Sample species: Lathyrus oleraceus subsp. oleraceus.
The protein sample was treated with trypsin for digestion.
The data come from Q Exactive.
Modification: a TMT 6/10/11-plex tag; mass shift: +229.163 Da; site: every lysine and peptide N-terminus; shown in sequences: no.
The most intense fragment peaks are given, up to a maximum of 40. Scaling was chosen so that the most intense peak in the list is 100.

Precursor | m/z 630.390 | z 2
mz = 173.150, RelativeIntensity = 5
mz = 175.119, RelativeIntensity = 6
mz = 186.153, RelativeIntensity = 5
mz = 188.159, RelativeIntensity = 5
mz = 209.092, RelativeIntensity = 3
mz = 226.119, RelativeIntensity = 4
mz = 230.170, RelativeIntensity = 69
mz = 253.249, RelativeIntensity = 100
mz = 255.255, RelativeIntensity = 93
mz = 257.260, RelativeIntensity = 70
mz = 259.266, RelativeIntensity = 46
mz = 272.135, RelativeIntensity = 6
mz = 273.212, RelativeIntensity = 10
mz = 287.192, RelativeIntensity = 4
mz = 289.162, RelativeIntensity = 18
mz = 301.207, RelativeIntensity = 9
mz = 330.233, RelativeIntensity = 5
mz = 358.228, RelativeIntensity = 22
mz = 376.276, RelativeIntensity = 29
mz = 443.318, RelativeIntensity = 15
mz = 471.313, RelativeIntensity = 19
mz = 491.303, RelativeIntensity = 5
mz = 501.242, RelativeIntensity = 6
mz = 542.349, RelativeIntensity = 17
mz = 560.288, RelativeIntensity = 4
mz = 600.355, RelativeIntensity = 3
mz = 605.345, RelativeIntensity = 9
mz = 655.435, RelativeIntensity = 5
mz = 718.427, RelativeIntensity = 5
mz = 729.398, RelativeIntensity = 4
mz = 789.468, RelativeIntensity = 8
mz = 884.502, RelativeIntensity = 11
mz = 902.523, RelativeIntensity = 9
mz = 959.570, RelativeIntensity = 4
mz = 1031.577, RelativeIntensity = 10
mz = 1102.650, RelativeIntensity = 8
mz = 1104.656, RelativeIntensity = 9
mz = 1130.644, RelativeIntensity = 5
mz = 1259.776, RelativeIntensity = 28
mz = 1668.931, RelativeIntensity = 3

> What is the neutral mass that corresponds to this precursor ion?
1258.765 Da, from (m/z − 1.00728) × 2.

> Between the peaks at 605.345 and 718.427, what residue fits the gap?
The step is 113.082; leucine or isoleucine (L/I) has residue mass 113.084 and matches it.

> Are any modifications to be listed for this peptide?
No, none.

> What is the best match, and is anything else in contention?
AGIALNDK
Assignment confidence: high, 99%

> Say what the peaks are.
376.276: y1
491.303: y2
605.345: y3
718.427: y4
789.468: y5
959.570: y7
301.207: b1
358.228: b2
471.313: b3
542.349: b4
655.435: b5
884.502: b7
273.212: a1
330.233: a2
443.318: a3
1259.776: precursor
230.170: tag ion

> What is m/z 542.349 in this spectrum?
m/z 542.349 represents b4, namely the first 4 residues (AGIA), charge 1+.